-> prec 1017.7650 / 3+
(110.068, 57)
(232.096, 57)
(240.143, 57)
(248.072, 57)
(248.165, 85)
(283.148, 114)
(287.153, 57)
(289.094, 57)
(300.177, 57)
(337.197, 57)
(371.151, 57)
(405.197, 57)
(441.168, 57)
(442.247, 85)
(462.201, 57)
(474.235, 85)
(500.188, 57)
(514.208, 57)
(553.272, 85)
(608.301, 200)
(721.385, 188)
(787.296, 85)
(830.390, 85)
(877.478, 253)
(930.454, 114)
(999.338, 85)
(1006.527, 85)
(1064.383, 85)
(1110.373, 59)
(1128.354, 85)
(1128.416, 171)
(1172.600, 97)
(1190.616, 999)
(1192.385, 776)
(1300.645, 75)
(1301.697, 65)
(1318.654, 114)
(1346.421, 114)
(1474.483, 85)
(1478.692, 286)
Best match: GM(ox)AC(cam)QDHSC(cam)EPGQVC(cam)QPSEGVLSC(cam)ITK (high, 90%)
Modifications: oxidation on M2, carbamidomethylation on C4, carbamidomethylation on C9, carbamidomethylation on C15 and carbamidomethylation on C24
Chemical formula: C120H195N37O46S5
Monoisotopic mass: 3050.2660 Da
Order taken from the database: G1-E10, P11-V14, P17-S18, G20-V21, S23-I25, T26-K27
Fragment ions: imm. H = 110.068, internal-SC(cam) = 248.072, y2 = 248.165, internal-SC(cam)IT = 462.201, internal-LSC(cam)I = 474.235, y5 = 608.301, y6 = 721.385, b14++ = 787.296, y8 = 877.478, y17++ = 930.454, b9-CH4SO = 999.338, y9 = 1006.527, y11-H2O = 1172.600, y11 = 1190.616, b10 = 1192.385, y12-H2O = 1300.645, y12 = 1318.654, y13 = 1478.692

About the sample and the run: Species of origin: Sus scrofa domesticus. Sample details: material: spermatozoa. Digest: trypsin. MS instrument: TripleTOF 5600.